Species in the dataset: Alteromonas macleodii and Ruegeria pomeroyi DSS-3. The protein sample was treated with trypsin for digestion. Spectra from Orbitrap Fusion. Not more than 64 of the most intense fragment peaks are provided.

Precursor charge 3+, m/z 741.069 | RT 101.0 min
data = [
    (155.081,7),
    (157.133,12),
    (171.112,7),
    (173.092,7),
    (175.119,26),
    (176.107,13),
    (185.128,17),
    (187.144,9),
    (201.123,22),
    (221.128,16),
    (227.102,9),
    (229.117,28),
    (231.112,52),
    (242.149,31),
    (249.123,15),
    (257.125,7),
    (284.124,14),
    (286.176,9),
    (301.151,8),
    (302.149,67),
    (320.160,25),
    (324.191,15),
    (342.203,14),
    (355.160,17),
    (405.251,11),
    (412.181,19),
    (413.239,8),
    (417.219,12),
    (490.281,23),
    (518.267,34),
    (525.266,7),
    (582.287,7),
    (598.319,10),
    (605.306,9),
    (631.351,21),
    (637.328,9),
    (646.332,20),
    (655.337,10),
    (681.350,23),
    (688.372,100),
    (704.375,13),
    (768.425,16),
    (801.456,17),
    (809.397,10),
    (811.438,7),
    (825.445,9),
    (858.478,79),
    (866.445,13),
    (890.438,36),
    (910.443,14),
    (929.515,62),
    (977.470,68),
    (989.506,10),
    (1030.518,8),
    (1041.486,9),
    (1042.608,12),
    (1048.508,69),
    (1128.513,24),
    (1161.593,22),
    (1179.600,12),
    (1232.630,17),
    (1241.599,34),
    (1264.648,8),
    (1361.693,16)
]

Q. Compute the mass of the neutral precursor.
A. 2220.185 Da [(m/z − 1.00728) × 3].

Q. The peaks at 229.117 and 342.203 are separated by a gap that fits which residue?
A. The spacing of 113.086 matches leucine or isoleucine (L/I), whose residue mass is 113.084.

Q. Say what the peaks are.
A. 175.119 y1+ | 201.123 a2+ | 229.117 b2+ | 242.149 int. IAG | 257.125 int. AGQ | 284.124 int. GPE | 324.191 b3-H2O+ | 342.203 b3+ | 355.160 int. PEQ | 412.181 int. GPEQ | 413.239 b4+ | 417.219 y3+ | 518.267 y4+ | 598.319 b6+ | 631.351 y5+ | 637.328 b7-H2O+ | 655.337 b7+ | 688.372 y6+ | 768.425 b8+ | 801.456 y7+ | 825.445 b9+ | 858.478 y8+ | 929.515 y9+ | 1042.608 y10+ | 1161.593 b12-H2O+ | 1179.600 b12+

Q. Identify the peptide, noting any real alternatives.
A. EVIAGQGIGPEQIAGIGITNQR
Estimated confidence: near certain
Apparently also in the isolation window: FTALASGEVDMLAR (2+, m/z 740.88): 249.123 b2+ | 320.160 b3+ | 490.281 y4+ | 605.306 y5+ | 704.375 y6+ | 890.438 y8+ | 977.470 y9+ | 1048.508 y10+ | 1232.630 y12+